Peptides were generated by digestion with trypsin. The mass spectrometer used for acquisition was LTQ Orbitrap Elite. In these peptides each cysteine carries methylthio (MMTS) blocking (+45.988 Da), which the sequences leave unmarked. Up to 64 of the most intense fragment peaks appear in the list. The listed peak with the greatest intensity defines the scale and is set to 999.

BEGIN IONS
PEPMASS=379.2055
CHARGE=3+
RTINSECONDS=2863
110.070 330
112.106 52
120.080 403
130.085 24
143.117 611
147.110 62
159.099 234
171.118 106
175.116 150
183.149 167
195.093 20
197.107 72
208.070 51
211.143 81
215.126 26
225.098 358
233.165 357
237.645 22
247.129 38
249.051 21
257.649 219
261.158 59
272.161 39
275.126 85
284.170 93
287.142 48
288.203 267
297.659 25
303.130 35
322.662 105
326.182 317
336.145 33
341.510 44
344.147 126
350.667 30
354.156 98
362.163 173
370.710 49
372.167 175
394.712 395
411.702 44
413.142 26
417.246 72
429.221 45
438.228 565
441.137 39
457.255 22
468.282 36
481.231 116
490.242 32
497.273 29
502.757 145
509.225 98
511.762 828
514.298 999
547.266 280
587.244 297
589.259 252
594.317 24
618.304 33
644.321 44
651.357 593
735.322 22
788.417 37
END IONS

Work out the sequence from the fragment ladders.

The precursor m/z of 379.2055 at charge 3+ translates to a neutral mass of 1134.595 Da.

y series, read from the C-terminus, starting from water plus a proton (19.018):
y1 175.116: +156.098 = R
y2 288.203: +113.087 = L/I
y3 417.246: +129.043 = E
y4 514.298: +97.052 = P
y5 651.357: +137.059 = H
y6 788.417: +137.060 = H
MH+ exceeds the last y ion by 347.18, corresponding to an unread stretch

Partial sequence: [347.18 Da]HHPELR. L stands for leucine or isoleucine, which have the same mass.

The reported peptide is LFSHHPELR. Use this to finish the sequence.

- LFS: calculated 347.185, observed 347.18
Calculated mass 1134.593 Da; observed 1134.595 Da.

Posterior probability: 99%
Interpreted peaks:
514.30 y(4)
511.76 y(8)++
651.36 y(5)
438.23 y(7)++
120.08 F immonium
394.71 y(6)++
225.10 int. SH
233.17 a(2)
110.07 H immonium
326.18 y(5)++
288.20 y(2)
257.65 y(4)++
372.17 int. FSH
175.12 y(1)
502.76 y(8)-H2O++
354.16 int. FSH-H2O
509.23 int. FSHH
275.13 int. HH
417.25 y(3)
261.16 b(2)
429.22 y(7)-H2O++
341.51 y(8)+++
247.13 int. HH-CO
788.42 y(6)
497.27 y(4)-NH3